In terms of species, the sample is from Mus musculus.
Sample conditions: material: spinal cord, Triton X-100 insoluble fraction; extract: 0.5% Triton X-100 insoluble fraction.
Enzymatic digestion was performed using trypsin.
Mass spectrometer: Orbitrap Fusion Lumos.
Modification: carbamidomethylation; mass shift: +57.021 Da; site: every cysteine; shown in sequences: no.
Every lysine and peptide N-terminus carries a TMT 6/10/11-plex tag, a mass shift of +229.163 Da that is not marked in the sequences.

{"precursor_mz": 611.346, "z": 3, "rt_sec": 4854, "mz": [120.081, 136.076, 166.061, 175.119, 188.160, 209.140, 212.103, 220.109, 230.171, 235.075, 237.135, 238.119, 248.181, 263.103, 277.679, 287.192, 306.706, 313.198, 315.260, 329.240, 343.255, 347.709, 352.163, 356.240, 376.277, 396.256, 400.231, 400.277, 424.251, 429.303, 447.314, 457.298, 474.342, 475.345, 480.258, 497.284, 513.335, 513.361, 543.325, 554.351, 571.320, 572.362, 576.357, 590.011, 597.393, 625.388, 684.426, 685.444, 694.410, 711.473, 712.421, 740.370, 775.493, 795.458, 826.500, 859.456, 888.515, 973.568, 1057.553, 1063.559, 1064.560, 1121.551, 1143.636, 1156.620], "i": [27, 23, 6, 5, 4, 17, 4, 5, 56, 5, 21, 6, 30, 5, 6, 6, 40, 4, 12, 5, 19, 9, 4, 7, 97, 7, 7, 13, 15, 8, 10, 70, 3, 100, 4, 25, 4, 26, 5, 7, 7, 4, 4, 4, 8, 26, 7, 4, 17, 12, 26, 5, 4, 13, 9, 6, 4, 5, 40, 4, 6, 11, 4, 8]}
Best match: INPASM(ox)FDVHVK (high, 99%)
Mods: oxidation on M6 | Formula: C77[13C]8H136N18[15N]2O22S | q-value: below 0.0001 | Species: Mus musculus
Peak labels:
mz,ion
376.277,y1
475.345,y2
306.706,y3^2
711.473,y4
356.240,y4^2
826.500,y5
973.568,y6
343.255,b1
457.298,b2
554.351,b3
625.388,b4
712.421,b5
859.456,b6
1121.551,b8
1143.636,y8-CH4SO
694.410,b5-H2O
795.458,b6-CH4SO
1057.553,b8-CH4SO
1156.620,b9-CH4SO
315.260,a1
429.303,a2
597.393,a4
684.426,a5
590.011,parent-CH4SO^3
209.140,internal VH-CO
212.103,internal NP
235.075,internal SM(ox)
237.135,internal VH
263.103,internal FD
352.163,internal DVH
120.081,Imm-F
230.171,tag ion